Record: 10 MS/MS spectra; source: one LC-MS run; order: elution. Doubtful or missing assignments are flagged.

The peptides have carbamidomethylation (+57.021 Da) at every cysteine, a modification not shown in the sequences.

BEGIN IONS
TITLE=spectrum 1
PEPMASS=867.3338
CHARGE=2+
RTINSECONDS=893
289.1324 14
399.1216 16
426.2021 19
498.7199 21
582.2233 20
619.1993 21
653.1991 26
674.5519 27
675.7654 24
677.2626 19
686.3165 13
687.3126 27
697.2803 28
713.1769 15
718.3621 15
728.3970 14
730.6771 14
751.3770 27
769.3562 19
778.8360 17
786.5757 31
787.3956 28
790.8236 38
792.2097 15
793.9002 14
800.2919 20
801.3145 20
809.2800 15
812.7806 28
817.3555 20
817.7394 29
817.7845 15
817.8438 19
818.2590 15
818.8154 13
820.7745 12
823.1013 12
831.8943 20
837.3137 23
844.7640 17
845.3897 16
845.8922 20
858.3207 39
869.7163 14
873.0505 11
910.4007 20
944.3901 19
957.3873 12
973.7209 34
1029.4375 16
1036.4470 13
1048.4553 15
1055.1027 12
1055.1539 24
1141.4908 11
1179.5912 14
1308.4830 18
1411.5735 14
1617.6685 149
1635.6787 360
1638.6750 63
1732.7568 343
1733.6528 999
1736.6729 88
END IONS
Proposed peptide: HSNSS(ph)SGSLTNT(ph)PER
Certainty: very low
Close rivals: HSNSS(ph)SGSLT(ph)NTPER [very low]; HSNSSSGS(ph)LTNT(ph)PER [very low]; HSNS(ph)SSGSLTNT(ph)PER [very low]
These differ only in where the modification sits.
Fragment ions for the first candidate: 582.2233 = y4 | 858.3207 = parent-H2O²⁺ | 910.4007 = y7 | 1036.4470 = y9-H2O | 1141.4908 = y10 | 1308.4830 = y11 | 1411.5735 = y13-H3PO4 | 1733.6528 = parent

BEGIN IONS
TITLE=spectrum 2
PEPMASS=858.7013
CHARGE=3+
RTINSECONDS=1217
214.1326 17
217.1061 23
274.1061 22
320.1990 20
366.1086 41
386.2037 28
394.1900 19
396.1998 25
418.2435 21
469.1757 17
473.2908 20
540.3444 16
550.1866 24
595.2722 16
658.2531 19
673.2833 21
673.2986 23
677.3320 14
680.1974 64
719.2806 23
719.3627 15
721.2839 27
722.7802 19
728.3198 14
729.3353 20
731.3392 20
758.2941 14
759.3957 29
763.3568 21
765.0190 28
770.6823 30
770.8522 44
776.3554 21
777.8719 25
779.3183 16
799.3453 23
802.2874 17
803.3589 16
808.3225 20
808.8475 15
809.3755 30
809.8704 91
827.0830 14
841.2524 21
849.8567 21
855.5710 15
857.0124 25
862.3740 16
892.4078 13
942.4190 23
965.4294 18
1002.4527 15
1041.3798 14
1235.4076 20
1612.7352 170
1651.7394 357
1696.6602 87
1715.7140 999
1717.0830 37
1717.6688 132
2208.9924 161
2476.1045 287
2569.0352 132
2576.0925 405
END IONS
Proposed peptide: S(ph)PTPSAASSSASNSELEAGSEEDRK
Certainty: low
Fragment ions: 366.1086 = b3 | 418.2435 = y3 | 550.1866 = b5 | 763.3568 = y6 | 770.6823 = y23³⁺ | 803.3589 = y7-NH3 | 1002.4527 = y9-H2O | 2208.9924 = y22

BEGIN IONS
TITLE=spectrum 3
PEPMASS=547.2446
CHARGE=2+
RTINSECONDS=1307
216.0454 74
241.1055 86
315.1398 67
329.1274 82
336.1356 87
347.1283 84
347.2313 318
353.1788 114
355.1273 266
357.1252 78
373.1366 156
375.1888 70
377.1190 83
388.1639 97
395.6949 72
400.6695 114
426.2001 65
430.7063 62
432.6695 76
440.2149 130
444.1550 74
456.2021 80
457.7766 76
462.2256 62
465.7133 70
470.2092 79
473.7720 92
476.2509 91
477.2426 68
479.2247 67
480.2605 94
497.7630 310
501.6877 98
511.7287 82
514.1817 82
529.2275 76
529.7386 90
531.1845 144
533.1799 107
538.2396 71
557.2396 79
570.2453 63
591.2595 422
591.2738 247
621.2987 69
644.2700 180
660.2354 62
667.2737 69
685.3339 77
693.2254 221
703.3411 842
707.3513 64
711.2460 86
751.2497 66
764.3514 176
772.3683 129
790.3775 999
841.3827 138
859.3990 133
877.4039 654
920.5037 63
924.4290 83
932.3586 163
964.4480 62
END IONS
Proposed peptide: ESSSIY(ph)ISK
Certainty: high
Fragment ions: 216.0454 = immonium Y(ph) | 347.2313 = y3 | 373.1366 = b4-H2O | 375.1888 = internal SSSI | 395.6949 = y6²⁺ | 444.1550 = internal SIY(ph) | 470.2092 = internal IY(ph)I | 531.1845 = internal SSIY(ph) | 538.2396 = parent-H2O²⁺ | 557.2396 = internal SIY(ph)I | 685.3339 = y5-H2O | 703.3411 = y5 | 772.3683 = y6-H2O | 790.3775 = y6 | 859.3990 = y7-H2O | 877.4039 = y7 | 964.4480 = y8

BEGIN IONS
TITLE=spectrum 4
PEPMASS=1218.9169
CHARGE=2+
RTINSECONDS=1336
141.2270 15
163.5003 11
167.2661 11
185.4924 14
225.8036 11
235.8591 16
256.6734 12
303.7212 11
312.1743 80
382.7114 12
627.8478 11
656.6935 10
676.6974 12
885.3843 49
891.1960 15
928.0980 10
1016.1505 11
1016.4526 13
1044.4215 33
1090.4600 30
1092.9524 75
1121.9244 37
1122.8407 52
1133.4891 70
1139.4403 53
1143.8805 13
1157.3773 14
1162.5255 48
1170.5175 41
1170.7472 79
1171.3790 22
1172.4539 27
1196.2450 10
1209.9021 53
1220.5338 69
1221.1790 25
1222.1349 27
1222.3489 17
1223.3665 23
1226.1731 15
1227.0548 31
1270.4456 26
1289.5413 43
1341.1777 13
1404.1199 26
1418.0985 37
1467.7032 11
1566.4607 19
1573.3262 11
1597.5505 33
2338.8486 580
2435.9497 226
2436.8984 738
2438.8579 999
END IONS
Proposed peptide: GT(ph)LDEEDEEADS(ph)DTDDIDHR
Certainty: very low
Close rivals: GT(ph)LDEEDEEADSDT(ph)DDIDHR [very low]
These differ only in where the modification sits.
Fragment ions for the first candidate: 312.1743 = y2 | 1122.8407 = b19-H2O²⁺ | 1209.9021 = parent-H2O²⁺ | 1566.4607 = b13 | 1597.5505 = y13

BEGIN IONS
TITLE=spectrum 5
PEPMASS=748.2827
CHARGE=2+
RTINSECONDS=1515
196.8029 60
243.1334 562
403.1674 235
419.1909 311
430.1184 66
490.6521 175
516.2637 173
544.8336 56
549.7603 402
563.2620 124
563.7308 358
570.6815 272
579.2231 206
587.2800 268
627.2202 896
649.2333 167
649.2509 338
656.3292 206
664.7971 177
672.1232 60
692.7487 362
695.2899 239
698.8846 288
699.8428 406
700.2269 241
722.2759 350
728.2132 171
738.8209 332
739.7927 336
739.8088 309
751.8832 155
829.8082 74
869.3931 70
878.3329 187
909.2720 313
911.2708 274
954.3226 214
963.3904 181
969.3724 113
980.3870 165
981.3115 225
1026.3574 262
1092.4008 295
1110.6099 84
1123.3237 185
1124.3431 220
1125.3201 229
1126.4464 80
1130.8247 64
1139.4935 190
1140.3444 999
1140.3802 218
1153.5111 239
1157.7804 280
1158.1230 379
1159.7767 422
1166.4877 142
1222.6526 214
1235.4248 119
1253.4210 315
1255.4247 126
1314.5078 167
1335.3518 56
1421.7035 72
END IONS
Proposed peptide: IELCAY(ph)SCEDR
Certainty: high
Fragment ions: 243.1334 = b2 | 419.1909 = y3 | 570.6815 = y8²⁺ | 579.2231 = y4 | 587.2800 = b5 | 627.2202 = y9²⁺ | 649.2333 = y5-NH3 | 909.2720 = y6 | 1123.3237 = y8-NH3 | 1140.3444 = y8 | 1235.4248 = y9-H2O | 1253.4210 = y9

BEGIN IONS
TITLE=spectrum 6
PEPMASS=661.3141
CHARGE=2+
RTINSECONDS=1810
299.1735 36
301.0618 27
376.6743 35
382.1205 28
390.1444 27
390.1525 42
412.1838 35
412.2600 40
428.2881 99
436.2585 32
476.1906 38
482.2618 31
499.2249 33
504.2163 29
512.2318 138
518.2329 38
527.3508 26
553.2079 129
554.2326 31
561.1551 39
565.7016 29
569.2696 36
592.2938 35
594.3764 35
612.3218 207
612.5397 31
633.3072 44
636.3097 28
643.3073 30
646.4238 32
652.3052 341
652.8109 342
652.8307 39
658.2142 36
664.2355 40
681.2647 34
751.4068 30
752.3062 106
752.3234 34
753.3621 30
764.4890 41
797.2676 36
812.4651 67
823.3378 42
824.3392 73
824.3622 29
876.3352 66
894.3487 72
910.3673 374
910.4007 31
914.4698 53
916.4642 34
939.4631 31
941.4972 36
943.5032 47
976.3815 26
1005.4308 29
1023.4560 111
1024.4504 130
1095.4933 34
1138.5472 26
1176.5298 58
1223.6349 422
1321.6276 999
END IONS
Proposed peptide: QGLISAAQYY(ph)K
Certainty: high
Fragment ions: 299.1735 = b3 | 390.1444 = y2 | 412.2600 = b4 | 482.2618 = b5-NH3 | 512.2318 = y8²⁺ | 553.2079 = y3 | 612.3218 = parent-H3PO4²⁺ | 652.3052 = parent-H2O²⁺ | 652.8109 = parent-NH3²⁺ | 664.2355 = y4-NH3 | 681.2647 = y4 | 751.4068 = b8-H2O | 752.3062 = y5 | 823.3378 = y6 | 910.3673 = y7 | 914.4698 = b9-H2O | 1005.4308 = y8-H2O | 1023.4560 = y8 | 1024.4504 = y8 13C | 1176.5298 = y10-NH3 | 1321.6276 = parent

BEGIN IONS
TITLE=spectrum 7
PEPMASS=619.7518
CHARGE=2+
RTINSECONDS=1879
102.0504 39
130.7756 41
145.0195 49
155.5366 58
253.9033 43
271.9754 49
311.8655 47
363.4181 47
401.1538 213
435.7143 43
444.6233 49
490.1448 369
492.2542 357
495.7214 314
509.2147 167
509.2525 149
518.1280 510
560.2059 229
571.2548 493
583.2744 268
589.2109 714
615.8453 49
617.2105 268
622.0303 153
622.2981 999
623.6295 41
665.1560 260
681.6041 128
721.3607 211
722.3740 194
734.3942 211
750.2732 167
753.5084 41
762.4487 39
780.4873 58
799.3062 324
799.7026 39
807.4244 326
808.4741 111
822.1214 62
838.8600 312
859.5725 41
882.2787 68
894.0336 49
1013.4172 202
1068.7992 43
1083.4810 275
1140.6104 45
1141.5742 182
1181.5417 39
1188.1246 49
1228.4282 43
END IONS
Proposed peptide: (pyro)-QYY(ph)VLCSSR
Certainty: medium
Close rivals: (pyro)-QY(ph)YVLCSSR [very low]
These differ only in where the modification sits.
Fragment ions for the first candidate: 490.1448 = a3 | 509.2147 = y4 | 518.1280 = b3 | 617.2105 = b4 | 622.2981 = y5 | 721.3607 = y6

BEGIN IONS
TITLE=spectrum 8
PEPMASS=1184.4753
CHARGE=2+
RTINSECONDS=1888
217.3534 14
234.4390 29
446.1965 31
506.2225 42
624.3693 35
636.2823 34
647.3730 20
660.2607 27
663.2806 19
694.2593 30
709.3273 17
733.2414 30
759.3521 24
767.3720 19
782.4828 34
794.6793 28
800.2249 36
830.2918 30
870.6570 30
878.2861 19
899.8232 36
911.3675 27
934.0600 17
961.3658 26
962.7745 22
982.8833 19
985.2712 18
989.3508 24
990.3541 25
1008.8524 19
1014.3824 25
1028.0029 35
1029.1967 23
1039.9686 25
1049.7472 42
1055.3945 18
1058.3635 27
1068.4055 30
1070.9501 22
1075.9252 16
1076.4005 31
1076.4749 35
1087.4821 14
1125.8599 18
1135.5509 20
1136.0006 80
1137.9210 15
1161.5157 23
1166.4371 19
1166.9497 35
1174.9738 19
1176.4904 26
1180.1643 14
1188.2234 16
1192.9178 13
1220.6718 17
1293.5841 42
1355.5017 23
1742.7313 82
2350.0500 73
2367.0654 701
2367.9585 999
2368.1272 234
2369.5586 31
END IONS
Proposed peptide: DTTSFEDIS(ph)PQGVSDDSSTGSR
Certainty: very low
Close rivals: DTTS(ph)FEDISPQGVSDDSSTGSR [very low]; DTT(ph)SFEDISPQGVSDDSSTGSR [very low]; DT(ph)TSFEDISPQGVSDDSSTGSR [very low]
These differ only in where the modification sits.
Fragment ions for the first candidate: 911.3675 = y9 | 1058.3635 = b9-H2O | 1076.4005 = b9 | 2367.9585 = parent

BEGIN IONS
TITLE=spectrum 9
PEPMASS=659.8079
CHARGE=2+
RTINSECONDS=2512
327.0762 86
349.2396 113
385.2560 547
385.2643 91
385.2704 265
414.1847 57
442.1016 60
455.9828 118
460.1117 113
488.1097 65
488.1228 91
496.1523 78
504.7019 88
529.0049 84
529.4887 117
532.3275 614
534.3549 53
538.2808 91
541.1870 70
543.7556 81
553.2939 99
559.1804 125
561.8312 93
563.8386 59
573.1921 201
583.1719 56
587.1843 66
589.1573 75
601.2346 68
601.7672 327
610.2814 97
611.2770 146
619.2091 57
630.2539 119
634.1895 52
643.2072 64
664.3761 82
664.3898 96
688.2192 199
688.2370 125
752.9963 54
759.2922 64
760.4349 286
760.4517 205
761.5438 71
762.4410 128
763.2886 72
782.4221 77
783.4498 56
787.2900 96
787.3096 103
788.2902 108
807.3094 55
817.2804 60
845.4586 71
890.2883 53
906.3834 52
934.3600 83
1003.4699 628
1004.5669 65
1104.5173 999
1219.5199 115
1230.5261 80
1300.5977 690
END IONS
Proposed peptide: VDTY(ph)VEFPLR
Certainty: high
Fragment ions: 385.2560 = y3 | 442.1016 = internal DTY(ph)-H2O | 460.1117 = internal DTY(ph) | 532.3275 = y4 | 543.7556 = y8-H2O²⁺ | 559.1804 = b4 | 573.1921 = internal TY(ph)VE | 601.7672 = y9-NH3²⁺ | 610.2814 = y9²⁺ | 759.2922 = a6 | 760.4349 = y6 | 787.2900 = b6 | 934.3600 = b7 | 1003.4699 = y7 | 1104.5173 = y8 | 1219.5199 = y9

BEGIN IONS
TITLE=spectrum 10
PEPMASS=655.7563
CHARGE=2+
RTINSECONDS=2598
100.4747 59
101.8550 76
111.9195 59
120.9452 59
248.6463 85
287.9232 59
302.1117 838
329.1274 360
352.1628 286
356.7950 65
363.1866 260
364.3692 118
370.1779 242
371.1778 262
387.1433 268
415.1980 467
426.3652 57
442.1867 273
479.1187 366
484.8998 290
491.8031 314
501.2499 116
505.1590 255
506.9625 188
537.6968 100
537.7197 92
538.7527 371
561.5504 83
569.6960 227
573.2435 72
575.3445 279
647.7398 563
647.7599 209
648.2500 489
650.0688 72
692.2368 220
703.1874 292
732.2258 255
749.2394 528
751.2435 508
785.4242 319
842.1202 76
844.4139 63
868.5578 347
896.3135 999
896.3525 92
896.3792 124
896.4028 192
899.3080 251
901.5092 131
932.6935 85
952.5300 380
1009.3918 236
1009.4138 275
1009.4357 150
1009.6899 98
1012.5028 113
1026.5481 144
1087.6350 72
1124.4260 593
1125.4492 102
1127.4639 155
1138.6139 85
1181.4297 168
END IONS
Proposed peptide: WDLFGNCY(ph)R
Certainty: high
Fragment ions: 302.1117 = b2 | 415.1980 = b3 | 732.2258 = y5-NH3 | 749.2394 = y5 | 896.3135 = y6 | 1009.3918 = y7 | 1124.4260 = y8

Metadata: The material is from Homo sapiens. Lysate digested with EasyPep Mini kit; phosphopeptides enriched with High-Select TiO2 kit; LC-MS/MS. Conditions of this sample: strain: HEK293T; material: cell lysate; extract: TiO2 phosphopeptide enrichment. Proteins were subjected to digestion with trypsin.